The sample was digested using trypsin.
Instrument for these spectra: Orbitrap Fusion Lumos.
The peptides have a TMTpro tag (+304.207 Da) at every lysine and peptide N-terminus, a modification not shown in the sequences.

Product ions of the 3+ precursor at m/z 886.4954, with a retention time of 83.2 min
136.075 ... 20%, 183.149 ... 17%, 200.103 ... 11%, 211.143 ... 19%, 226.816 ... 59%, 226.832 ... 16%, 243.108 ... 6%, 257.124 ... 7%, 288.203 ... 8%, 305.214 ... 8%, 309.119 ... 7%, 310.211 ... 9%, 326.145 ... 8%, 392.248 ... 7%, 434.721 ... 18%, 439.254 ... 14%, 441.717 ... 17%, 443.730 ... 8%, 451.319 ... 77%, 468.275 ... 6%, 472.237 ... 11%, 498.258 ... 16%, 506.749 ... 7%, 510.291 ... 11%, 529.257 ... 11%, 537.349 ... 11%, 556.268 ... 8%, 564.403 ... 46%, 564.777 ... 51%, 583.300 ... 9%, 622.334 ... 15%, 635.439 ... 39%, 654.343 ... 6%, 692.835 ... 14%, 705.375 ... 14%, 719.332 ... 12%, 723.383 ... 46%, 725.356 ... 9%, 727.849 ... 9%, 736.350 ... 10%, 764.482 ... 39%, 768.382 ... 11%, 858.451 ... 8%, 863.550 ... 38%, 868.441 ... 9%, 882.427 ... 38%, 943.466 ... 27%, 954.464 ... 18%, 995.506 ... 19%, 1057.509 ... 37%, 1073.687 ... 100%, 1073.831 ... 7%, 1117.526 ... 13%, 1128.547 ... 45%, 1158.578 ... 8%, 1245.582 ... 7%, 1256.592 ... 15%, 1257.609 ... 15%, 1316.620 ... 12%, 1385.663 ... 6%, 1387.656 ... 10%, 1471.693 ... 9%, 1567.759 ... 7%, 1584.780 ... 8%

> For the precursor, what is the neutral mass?
(m/z − 1.00728) × 3 = 2656.464 Da.

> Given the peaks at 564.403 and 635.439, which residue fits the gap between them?
The gap comes to 71.036. The residue that fits is alanine (A), residue mass 71.037.

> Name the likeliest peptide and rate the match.
SETTYGNAQQSLPIVEALK
Conf.: 0.99
Alternative assignments: n/a

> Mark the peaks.
1073.687: y7, 451.319: y1, 564.403: y2, 723.383: b4, 1128.547: b8, 764.482: y4, 635.439: y3, 863.550: y5, 1057.509: b7, 943.466: b6, 136.075: Imm-Y, 211.143: LP internal, 183.149: LP-28 internal, 622.334: b3, 705.375: b4-18, 439.254: PIVE internal, 200.103: AQ internal, 537.349: y7^2, 510.291: PIVEA internal, 1471.693: b11, 310.211: PIV internal, 868.441: b5-18, 1584.780: b12, 305.214: cleaved tag, 257.124: QQ internal, 392.248: b1, 1567.759: b12-17, 243.108: GNA internal
Probable co-eluting peptide: YDANNIYLAAQYTQTYNATR (3+, m/z 886.77): 583.300: b2, 654.343: b3, 725.356: y6, 768.382: b4, 882.427: b5, 954.464: y8, 995.506: b6, 1117.526: y9, 1158.578: b7, 1245.582: y10, 1316.620: y11, 1387.656: y12